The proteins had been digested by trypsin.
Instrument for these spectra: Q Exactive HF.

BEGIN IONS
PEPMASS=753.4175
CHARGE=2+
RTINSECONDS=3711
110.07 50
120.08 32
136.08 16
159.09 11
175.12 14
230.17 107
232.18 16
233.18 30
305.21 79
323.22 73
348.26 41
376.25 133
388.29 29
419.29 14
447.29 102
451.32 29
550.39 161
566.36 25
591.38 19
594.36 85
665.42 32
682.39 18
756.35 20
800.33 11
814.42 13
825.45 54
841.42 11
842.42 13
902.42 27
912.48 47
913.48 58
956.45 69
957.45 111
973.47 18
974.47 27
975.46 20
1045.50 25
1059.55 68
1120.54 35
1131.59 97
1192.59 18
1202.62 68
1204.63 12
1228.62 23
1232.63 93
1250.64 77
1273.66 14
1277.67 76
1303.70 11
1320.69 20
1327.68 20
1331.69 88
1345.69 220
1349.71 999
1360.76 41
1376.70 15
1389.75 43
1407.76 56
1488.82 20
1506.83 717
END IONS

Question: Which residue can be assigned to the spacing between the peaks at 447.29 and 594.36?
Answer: Peak-to-peak difference 147.07; matches phenylalanine (F), residue mass 147.07.

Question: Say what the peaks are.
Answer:
* 550.39 = y2 +K(tmtpro)V
* 665.42 = y3 +D
* 825.45 = y4 +C(cam)
* 912.48 = y5 +S
* 1059.55 = y6 +F
* 376.25 = b1 +(tmtpro)-A
* 447.29 = b2 +A
* 594.36 = b3 +F
* 841.42 = b5 +SC(cam)
* 956.45 = b6 +D
* 348.26 = a1
* 419.29 = a2
* 566.36 = a3
* 120.08 = Imm-F
* 305.21 = intact tag

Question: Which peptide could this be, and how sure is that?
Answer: (tmtpro)-AAFSC(cam)DK(tmtpro)V
Probability correct: 99%

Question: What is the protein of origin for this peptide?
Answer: Glyceraldehyde-3-phosphate dehydrogenase (Gapdh, P04797), residues 19 to 26; number of other genes with the same peptide: 6.

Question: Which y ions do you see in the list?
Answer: y2, y3, y4, y5 and y6.

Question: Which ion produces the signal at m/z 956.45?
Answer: The annotation at m/z 956.45 is b6, which stands for the first 6 residues (AAFSCD), charge 1+.

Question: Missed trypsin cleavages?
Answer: Missed cleavage count: 1; located after K7.